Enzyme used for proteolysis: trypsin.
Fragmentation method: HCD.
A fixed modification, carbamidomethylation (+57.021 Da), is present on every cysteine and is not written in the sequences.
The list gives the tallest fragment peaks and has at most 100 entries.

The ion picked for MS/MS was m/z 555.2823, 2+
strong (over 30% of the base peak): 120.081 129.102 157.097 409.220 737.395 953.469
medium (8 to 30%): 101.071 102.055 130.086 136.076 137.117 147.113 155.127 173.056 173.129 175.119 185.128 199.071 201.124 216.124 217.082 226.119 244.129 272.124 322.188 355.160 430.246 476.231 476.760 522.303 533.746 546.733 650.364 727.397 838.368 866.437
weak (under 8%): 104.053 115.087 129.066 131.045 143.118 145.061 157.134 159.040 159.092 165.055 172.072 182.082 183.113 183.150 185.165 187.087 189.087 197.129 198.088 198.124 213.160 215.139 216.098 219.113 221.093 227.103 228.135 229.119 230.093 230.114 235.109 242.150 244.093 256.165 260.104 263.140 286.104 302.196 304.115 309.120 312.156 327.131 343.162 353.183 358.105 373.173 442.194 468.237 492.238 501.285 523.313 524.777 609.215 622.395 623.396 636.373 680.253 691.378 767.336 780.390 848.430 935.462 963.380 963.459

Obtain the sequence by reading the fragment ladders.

A neutral mass of 1108.550 Da follows from the precursor at m/z 555.2823 with charge 2+.

In the y series, reading runs from the C-terminus and begins at water plus a proton (19.018):
y1 175.119: +156.101 = R
y2 322.188: +147.069 = F
y3 409.220: +87.032 = S
y4 522.303: +113.083 = L/I
y5 650.364: +128.061 = Q
y6 737.395: +87.031 = S
y7 866.437: +129.042 = E
y8 953.469: +87.032 = S
What is left from the last y ion to MH+: 156.09 = perhaps R, or G + V (order unknown)

Stepping through the b ions from the N-terminus, beginning from a proton (1.007):
b? 157.097: +156.090 = perhaps R, or G + V (order unknown)
b? 244.129: +87.032 = S
b? 373.173: +129.044 = E

These singly charged ions give only part of the sequence: {156.090}SESQLSFR. Mass does not tell L from I, so L stands for either.

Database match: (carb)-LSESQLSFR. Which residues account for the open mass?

156.090 Da is (carb)-L, whose residues add up to 156.090.
Whole peptide: calculated 1108.551 Da, measured 1108.550.

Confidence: confident
Assignments:
129.102  a1
953.469  y8
157.097  b1
737.395  y6
120.081  imm. F
409.220  y3
866.437  y7
522.303  y4
201.124  internal LS
173.129  internal LS-CO
226.119  b2-H2O
650.364  y5
102.055  imm. E
175.119  y1
244.129  b2
217.082  internal SE
355.160  b3-H2O
101.071  imm. Q
322.188  y2
199.071  internal SE-H2O
242.150  internal QL
183.113  internal LS-H2O
373.173  b3
468.237  y8-H2O²⁺
216.098  internal SQ
848.430  y7-H2O
198.088  internal SQ-H2O
304.115  internal SES
442.194  b4-H2O
286.104  internal SES-H2O
189.087  internal SE-CO
235.109  internal SF